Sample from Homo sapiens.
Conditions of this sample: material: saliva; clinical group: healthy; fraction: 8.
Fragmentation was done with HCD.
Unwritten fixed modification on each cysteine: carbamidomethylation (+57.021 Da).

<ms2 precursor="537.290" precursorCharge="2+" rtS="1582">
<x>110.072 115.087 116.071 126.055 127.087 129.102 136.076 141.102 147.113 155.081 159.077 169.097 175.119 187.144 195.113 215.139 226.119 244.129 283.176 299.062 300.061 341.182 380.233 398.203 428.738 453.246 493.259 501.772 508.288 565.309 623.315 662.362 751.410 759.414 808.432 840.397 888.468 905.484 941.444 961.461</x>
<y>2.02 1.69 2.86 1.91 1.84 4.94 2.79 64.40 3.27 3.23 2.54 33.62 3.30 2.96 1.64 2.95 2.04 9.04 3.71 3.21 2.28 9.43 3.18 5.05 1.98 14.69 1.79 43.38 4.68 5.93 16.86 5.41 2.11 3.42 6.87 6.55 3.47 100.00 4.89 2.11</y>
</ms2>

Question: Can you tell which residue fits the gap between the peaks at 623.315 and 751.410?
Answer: Gap of 128.095 observed, consistent with residue mass 128.095 for lysine (K).

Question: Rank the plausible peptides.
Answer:
* APPGKPQGPPQ: firm, 99%

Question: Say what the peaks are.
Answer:
ion	m/z
y2	244.129
y3	341.182
y4	398.203
y6	623.315
y7	751.410
y8	808.432
y9	905.484
y9++	453.246
y10++	501.772
b2	169.097
y2-H2O	226.119
y10-NH3++	493.259
a2	141.102
int. PG-CO	127.087
int. PG	155.081
int. PP	195.113
int. PGK	283.176
int. PGKPQ	508.288
int. PGKPQG	565.309

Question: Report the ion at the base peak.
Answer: The identity of the m/z 905.484 peak is y9: the last 9 residues (PGKPQGPPQ), charge 1+.